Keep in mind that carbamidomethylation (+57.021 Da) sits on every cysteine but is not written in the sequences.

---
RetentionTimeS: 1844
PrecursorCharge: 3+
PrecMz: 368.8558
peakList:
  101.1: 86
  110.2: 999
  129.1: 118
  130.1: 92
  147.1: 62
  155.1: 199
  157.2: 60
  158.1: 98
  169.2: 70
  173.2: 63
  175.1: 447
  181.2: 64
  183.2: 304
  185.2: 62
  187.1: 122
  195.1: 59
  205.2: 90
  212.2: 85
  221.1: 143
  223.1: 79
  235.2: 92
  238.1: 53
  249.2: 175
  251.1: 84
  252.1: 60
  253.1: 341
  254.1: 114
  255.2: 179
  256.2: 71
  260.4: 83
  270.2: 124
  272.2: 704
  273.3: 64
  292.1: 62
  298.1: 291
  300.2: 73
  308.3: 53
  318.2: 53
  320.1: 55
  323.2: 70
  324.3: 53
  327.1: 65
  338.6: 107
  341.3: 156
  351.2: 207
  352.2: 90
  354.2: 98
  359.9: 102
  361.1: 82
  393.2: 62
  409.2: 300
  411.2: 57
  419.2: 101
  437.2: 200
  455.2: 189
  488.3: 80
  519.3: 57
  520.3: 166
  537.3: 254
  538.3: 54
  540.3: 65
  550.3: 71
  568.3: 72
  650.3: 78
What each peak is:
175.1,y1
272.2,y2
409.2,y3
205.2,y3++
537.3,y4
650.3,y5
253.1,b2
354.2,b3
455.2,b4
568.3,b5
157.2,y1-H2O
158.1,y1-NH3
255.2,y2-NH3
520.3,y4-NH3
235.2,b2-H2O
437.2,b4-H2O
550.3,b5-H2O
110.2,imm(H)
538.3,y4 isotope
Top candidate: HDTTLQHPR
Certainty: 99%
Molecular formula: C46H73N17O15
Calculated monoisotopic mass: 1103.5472 Da
Mass error: -1.5 ppm
Matched intensity: 51%
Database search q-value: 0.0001
Measured neutral mass: 1103.546 Da
Order not fixed by the main ion series: H1-D2

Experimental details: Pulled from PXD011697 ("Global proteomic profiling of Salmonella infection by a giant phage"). Sample source (organism): Salmonella phage SPN3US. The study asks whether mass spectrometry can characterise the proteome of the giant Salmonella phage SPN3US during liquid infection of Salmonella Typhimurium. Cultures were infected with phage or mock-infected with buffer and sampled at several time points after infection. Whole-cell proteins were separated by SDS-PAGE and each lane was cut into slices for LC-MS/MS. The sample: material: cells; medium: M9CA medium with glucose. Peptides were generated by digestion with trypsin. Source instrument: Orbitrap Fusion Lumos. Fragment masses are of low resolution, good to about 0.5 m/z.